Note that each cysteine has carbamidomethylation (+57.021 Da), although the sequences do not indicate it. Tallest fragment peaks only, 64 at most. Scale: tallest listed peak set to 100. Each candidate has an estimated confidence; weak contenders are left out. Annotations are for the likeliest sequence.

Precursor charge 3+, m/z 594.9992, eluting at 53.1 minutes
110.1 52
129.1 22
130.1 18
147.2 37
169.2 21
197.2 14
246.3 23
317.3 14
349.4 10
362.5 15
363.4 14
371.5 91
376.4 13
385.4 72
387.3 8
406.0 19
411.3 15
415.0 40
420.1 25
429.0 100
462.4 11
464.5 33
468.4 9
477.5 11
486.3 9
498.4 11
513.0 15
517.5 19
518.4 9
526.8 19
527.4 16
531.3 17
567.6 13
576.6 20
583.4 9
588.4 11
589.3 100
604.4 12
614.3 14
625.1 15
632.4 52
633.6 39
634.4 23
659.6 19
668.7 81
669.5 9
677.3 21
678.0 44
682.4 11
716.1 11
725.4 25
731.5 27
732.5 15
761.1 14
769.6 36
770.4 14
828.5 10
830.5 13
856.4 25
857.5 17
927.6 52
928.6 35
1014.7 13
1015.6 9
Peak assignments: 110.1 imm(H), 147.2 y1, 246.3 y2, 317.3 y3, 385.4 b6(2+), 429.0 b7(2+), 464.5 y9(2+), 468.4 b8-18(2+), 477.5 b8(2+), 517.5 y5, 526.8 b9(2+), 531.3 b4, 567.6 b10-18(2+) or y11-18(2+), 576.6 y11(2+) or b10(2+), 589.3 precursor-18(3+), 604.4 a5, 614.3 b5-18 or y6-18, 632.4 y6 or b5, 677.3 b12(2+), 731.5 y7, 732.5 y7 13C, 769.6 b14(2+) or b6, 828.5 a7, 830.5 y8, 856.4 b7, 857.5 b7 13C, 927.6 y9, 928.6 y9 13C, 1014.7 y10, 1015.6 y10 13C
Candidates, best first:
#1 RVFQTHSPVVDSIAVK [very high]
Mods: none; Precursor error: -1.7 ppm; Intensity explained: 55%; Cleavages seen: 10 of 15; Measured neutral mass: 1781.976 Da; Order not fixed by the main ion series: R1-Q4, T5-H6, V10-D11

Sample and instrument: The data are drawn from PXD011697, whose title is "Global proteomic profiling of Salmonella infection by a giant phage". Experimental condition: organism: Salmonella enterica serovar Typhimurium; material: cells; medium: M9CA medium with glucose. The digesting enzyme was trypsin. Instrument used: Orbitrap Fusion Lumos. MS2 resolution: low (0.5 m/z tolerance).